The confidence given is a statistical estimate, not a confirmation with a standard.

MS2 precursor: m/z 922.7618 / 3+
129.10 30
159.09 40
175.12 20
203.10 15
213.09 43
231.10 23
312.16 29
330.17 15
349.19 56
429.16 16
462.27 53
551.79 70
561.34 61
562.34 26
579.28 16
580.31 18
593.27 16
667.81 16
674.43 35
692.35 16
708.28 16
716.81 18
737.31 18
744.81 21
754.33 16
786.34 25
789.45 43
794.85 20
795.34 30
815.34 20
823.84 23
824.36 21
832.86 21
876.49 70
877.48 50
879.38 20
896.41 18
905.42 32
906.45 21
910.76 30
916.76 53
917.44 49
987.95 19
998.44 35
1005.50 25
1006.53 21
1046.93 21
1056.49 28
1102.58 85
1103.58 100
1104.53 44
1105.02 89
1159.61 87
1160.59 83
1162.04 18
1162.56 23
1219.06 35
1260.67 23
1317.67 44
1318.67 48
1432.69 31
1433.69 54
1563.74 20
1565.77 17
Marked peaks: -
Peptide: unidentified
Observed mass: 2765.264 Da

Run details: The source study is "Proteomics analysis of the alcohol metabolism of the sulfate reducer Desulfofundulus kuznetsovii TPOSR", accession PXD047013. The sample under study is from Desulfofundulus sp. TPOSR. Sample details: strain: TPOSR (DSM 110707); genome: GCF_011393055.1; material: cells; treatment: lactate (20 mM) as electron donor; time: mid-exponential phase. Peptides were generated by digestion with trypsin. Precursors were fragmented using HCD; instrument: Orbitrap Exploris 480.